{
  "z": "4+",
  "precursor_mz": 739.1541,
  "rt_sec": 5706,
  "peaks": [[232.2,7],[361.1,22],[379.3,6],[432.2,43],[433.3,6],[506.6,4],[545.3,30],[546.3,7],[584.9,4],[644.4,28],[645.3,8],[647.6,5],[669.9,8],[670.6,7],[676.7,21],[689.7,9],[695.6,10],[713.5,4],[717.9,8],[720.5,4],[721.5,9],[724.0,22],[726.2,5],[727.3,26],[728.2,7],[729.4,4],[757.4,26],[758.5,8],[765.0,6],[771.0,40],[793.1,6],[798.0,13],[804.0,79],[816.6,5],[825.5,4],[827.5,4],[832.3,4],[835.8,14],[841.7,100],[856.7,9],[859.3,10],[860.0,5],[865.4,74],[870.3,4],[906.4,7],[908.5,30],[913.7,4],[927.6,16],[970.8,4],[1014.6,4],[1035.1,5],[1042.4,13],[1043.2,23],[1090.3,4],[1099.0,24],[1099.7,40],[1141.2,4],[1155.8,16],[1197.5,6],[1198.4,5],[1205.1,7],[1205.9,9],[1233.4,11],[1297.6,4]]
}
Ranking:
  ITIKPQTDRWVFPENNSGIIVLAEGR [0.99]
Modifications: none; Precursor error: +1.7 ppm; Cleavages seen: 11 of 25; Neutral mass: 2952.587 Da; Order taken from the database: I1-V11, F12-E14, G25-R26
Assignments: y2+ = 232.2 | y3+ = 361.1 | y7++ = 379.3 | y4+ = 432.2 | y4+ 13C = 433.3 | y5+ = 545.3 | y5+ 13C = 546.3 | y6+ = 644.4 | y6+ 13C = 645.3 | b11++ = 669.9 | b17+++ = 676.7 | b18+++ = 695.6 | y7+ = 757.4 | y7+ 13C = 758.5 | b20+++ = 771.0 | b21+++ = 804.0 | b22+++ = 841.7 | b14++ = 856.7 | b23+++ = 865.4 | y9+ = 927.6 | y10+ = 1014.6 | b18++ = 1042.4 | b19++ = 1099.0 | b20++ = 1155.8 | b21++ = 1205.1

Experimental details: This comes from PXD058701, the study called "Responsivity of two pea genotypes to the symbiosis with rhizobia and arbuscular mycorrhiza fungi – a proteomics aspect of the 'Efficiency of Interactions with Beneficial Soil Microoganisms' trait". The material is from Lathyrus oleraceus. Sample details: strain: k-3358 (low responsive); material: root; treatment: non-inoculated control; time: 4 weeks growth; medium: non-sterile soil. The proteins were cleaved with trypsin. The measurements used LTQ Orbitrap as the mass spectrometer and CID for fragmentation. The fragment scans are low resolution (about ±0.5 m/z).